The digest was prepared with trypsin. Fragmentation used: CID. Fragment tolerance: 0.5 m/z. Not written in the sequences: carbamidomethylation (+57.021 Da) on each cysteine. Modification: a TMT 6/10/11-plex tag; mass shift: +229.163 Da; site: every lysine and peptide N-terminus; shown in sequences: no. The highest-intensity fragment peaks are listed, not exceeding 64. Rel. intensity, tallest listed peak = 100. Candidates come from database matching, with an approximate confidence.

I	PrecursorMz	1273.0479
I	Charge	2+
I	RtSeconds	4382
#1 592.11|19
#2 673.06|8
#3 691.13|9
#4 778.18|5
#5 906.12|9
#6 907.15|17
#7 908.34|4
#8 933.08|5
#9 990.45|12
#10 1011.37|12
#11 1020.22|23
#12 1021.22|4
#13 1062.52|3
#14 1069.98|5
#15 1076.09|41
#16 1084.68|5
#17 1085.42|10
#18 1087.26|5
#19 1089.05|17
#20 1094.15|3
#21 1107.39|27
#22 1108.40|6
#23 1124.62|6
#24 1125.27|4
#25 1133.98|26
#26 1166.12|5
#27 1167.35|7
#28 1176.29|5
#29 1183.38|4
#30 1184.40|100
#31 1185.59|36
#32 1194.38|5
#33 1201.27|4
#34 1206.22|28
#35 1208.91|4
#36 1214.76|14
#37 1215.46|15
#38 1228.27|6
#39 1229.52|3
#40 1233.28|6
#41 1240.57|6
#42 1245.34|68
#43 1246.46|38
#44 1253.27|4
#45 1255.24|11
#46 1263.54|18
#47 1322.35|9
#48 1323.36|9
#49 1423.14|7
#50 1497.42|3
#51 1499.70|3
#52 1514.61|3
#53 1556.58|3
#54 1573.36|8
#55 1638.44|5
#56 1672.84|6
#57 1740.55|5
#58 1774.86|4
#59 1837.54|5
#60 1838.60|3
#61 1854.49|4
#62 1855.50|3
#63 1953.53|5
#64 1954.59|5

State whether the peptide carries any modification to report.
Yes, as follows: phosphorylation on S10.

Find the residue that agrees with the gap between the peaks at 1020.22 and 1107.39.
The distance between the peaks is 87.17, which fits the residue mass of serine (S), 87.03.

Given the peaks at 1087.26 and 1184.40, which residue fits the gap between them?
A difference of 97.14 is observed; it matches proline (P), residue mass 97.05.

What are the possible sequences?
CSDVSELSSS(+79.97)PPGPYHQEPY - 95%

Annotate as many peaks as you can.
933.08 = y7, 990.45 = y8, 1087.26 = y9, 1184.40 = y10, 1638.44 = y14, 1953.53 = y17, 592.11 = b3, 691.13 = b4, 778.18 = b5, 907.15 = b6, 1020.22 = b7, 1107.39 = b8, 1194.38 = b9, 1167.35 = y10-NH3, 1253.27 = y11-H3PO4, 1837.54 = y16-NH3, 1176.29 = b9-H2O, 1263.54 = b10-H3PO4, 1514.61 = b13-H3PO4, 1774.86 = b15-H3PO4, 1085.42 = b18-H3PO4++, 1133.98 = b18++ or b19-H3PO4++, 908.34 = b6 M+1, 1021.22 = b7 M+1, 1108.40 = b8 M+1, 1185.59 = y10 M+1, 1838.60 = y16-NH3 M+1, 1954.59 = y17 M+1

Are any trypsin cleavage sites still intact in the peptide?
No, none.

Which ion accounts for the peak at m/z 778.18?
That's b5 at m/z 778.18, in other words the first 5 residues (CSDVS), charge 1+.

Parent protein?
5'-AMP-activated protein kinase subunit beta-1 (Prkab1, Q9R078), residues 173 to 192.

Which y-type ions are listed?
y7, y8, y9, y10, y14 and y17.